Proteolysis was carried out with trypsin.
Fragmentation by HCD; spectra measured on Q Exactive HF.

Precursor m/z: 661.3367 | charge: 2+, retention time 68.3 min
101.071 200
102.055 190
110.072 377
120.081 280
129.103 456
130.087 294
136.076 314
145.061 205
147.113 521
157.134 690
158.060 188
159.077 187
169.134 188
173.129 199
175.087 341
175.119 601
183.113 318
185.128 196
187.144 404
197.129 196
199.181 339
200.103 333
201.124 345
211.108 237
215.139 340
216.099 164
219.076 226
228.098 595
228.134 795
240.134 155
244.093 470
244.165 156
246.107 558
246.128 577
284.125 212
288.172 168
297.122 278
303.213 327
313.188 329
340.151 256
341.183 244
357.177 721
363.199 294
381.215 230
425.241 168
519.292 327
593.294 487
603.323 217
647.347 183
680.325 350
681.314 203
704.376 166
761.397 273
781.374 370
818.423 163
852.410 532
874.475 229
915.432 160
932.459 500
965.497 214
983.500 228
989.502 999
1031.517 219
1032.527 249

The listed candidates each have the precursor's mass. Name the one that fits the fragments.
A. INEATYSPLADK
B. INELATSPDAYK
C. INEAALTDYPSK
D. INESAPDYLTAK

B, that is, INELATSPDAYK.

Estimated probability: 0.99
Identified fragments: 102.06 -> immonium E, 129.10 -> y1-H2O, 130.09 -> y1-NH3, 136.08 -> immonium Y, 147.11 -> y1, 211.11 -> b2-NH3, 228.13 -> b2, 284.13 -> internal PDA, 340.15 -> b3-NH3, 357.18 -> b3, 381.22 -> y3, 593.29 -> y5, 680.33 -> y6, 781.37 -> y7, 852.41 -> y8, 965.50 -> y9